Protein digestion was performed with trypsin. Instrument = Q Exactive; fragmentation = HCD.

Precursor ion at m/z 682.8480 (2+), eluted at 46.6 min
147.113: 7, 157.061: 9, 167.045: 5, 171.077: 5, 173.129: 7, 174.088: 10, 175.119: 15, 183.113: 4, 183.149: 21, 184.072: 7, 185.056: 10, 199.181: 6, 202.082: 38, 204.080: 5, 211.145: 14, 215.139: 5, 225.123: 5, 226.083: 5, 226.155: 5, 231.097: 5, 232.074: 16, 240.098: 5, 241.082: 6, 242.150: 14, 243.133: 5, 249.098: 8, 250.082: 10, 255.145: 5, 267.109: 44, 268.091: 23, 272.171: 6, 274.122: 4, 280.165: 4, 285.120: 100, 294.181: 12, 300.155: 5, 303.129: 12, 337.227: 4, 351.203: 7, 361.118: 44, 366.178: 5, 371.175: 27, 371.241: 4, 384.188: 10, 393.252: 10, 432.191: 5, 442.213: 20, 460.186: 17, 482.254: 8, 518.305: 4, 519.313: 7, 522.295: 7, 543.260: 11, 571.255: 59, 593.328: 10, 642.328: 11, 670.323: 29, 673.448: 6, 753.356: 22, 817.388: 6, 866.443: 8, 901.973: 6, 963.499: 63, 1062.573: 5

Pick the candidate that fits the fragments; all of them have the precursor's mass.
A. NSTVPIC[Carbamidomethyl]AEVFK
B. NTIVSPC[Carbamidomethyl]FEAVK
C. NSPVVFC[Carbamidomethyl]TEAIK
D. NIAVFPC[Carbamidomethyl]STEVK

Answer A: NSTVPIC[Carbamidomethyl]AEVFK. For the b and y ions, the match counts are 12 for A, 3 for B, 2 for C and 1 for D.

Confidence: 99%
Interpreted peaks: {"y_1+": 147.113, "y_2+": 294.181, "y_3+": 393.252, "y_4+": 522.295, "y_5+": 593.328, "y_6+": 753.356, "y_7+": 866.443, "y_8+": 963.499, "y_8++": 482.254, "y_9+": 1062.573, "b_2+": 202.082, "b_3+": 303.129, "b_2-H2O+": 184.072, "b_2-NH3+": 185.056, "b_3-H2O+": 285.120, "b_4-H2O+": 384.188, "a_2+": 174.088, "int AEV": 300.155, "int C[Carbamidomethyl]AE": 361.118, "int PIC[Carbamidomethyl]": 371.175, "int PIC[Carbamidomethyl]A": 442.213, "int C[Carbamidomethyl]AEV": 460.186, "int PIC[Carbamidomethyl]AE": 571.255, "int PIC[Carbamidomethyl]AEV": 670.323}